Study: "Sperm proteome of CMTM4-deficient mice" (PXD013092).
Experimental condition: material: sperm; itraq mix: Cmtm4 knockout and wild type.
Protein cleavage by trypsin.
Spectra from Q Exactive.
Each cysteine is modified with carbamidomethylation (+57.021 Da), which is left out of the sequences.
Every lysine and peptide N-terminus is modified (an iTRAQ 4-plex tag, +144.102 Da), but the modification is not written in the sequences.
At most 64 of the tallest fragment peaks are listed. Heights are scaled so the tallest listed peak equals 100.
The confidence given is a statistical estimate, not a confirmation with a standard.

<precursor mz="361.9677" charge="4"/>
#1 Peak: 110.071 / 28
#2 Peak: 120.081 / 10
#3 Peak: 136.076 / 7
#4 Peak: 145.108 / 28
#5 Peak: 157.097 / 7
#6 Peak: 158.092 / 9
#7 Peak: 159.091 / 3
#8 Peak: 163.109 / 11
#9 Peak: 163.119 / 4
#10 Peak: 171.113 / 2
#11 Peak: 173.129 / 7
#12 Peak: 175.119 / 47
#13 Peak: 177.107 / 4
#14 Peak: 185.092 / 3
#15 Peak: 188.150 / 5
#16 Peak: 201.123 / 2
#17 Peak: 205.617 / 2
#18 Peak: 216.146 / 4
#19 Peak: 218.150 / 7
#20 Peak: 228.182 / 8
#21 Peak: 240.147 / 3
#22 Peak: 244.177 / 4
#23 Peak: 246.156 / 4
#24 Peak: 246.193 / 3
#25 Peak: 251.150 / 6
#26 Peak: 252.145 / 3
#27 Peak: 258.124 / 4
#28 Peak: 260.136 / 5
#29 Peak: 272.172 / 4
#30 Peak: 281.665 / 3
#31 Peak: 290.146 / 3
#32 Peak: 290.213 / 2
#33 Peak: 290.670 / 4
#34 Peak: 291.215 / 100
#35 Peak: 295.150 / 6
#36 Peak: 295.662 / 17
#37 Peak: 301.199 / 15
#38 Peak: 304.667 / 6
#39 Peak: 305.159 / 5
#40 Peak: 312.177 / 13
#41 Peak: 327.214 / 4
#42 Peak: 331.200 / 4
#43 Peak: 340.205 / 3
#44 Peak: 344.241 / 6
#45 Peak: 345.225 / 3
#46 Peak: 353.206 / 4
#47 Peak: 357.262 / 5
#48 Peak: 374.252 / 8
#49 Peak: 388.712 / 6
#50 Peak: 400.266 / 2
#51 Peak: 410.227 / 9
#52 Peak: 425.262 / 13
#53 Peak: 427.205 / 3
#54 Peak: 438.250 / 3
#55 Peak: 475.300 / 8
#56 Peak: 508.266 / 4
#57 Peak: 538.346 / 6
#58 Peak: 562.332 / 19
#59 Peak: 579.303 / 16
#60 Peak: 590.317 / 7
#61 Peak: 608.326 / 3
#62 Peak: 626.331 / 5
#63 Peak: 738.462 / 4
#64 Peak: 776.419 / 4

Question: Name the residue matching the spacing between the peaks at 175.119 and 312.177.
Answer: The gap comes to 137.058. The residue that fits is histidine (H), residue mass 137.059.

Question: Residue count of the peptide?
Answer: Number of residues: 12.

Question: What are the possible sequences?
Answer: AHGPTVSLLLHR (99%)

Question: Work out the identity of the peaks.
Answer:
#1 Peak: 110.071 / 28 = H immonium
#2 Peak: 120.081 / 10 = unknown
#3 Peak: 136.076 / 7 = unknown
#4 Peak: 145.108 / 28 = whole tag
#5 Peak: 157.097 / 7 = unknown
#6 Peak: 158.092 / 9 = y1-NH3
#7 Peak: 159.091 / 3 = unknown
#8 Peak: 163.109 / 11 = unknown
#9 Peak: 163.119 / 4 = unknown
#10 Peak: 171.113 / 2 = unknown
#11 Peak: 173.129 / 7 = unknown
#12 Peak: 175.119 / 47 = y1
#13 Peak: 177.107 / 4 = b2^2
#14 Peak: 185.092 / 3 = unknown
#15 Peak: 188.150 / 5 = a1
#16 Peak: 201.123 / 2 = unknown
#17 Peak: 205.617 / 2 = b3^2
#18 Peak: 216.146 / 4 = b1
#19 Peak: 218.150 / 7 = unknown
#20 Peak: 228.182 / 8 = unknown
#21 Peak: 240.147 / 3 = unknown
#22 Peak: 244.177 / 4 = unknown
#23 Peak: 246.156 / 4 = unknown
#24 Peak: 246.193 / 3 = unknown
#25 Peak: 251.150 / 6 = unknown
#26 Peak: 252.145 / 3 = unknown
#27 Peak: 258.124 / 4 = unknown
#28 Peak: 260.136 / 5 = unknown
#29 Peak: 272.172 / 4 = unknown
#30 Peak: 281.665 / 3 = unknown
#31 Peak: 290.146 / 3 = unknown
#32 Peak: 290.213 / 2 = unknown
#33 Peak: 290.670 / 4 = unknown
#34 Peak: 291.215 / 100 = unknown
#35 Peak: 295.150 / 6 = y2-NH3
#36 Peak: 295.662 / 17 = b5-H2O^2
#37 Peak: 301.199 / 15 = unknown
#38 Peak: 304.667 / 6 = b5^2
#39 Peak: 305.159 / 5 = unknown
#40 Peak: 312.177 / 13 = y2
#41 Peak: 327.214 / 4 = unknown
#42 Peak: 331.200 / 4 = unknown
#43 Peak: 340.205 / 3 = unknown
#44 Peak: 344.241 / 6 = unknown
#45 Peak: 345.225 / 3 = unknown
#46 Peak: 353.206 / 4 = b2
#47 Peak: 357.262 / 5 = unknown
#48 Peak: 374.252 / 8 = unknown
#49 Peak: 388.712 / 6 = b7-H2O^2
#50 Peak: 400.266 / 2 = unknown
#51 Peak: 410.227 / 9 = b3
#52 Peak: 425.262 / 13 = y3
#53 Peak: 427.205 / 3 = unknown
#54 Peak: 438.250 / 3 = unknown
#55 Peak: 475.300 / 8 = unknown
#56 Peak: 508.266 / 4 = unknown
#57 Peak: 538.346 / 6 = y4
#58 Peak: 562.332 / 19 = unknown
#59 Peak: 579.303 / 16 = unknown
#60 Peak: 590.317 / 7 = b5-H2O
#61 Peak: 608.326 / 3 = b5
#62 Peak: 626.331 / 5 = unknown
#63 Peak: 738.462 / 4 = y6
#64 Peak: 776.419 / 4 = b7-H2O

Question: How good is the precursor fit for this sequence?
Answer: Compared with the calculated m/z (361.9681), the error amounts to -1.1 ppm.

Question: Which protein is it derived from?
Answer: Maestro heat-like repeat-containing protein family member 2B (Mroh2b, Q7M6Y6), residues 208 to 219.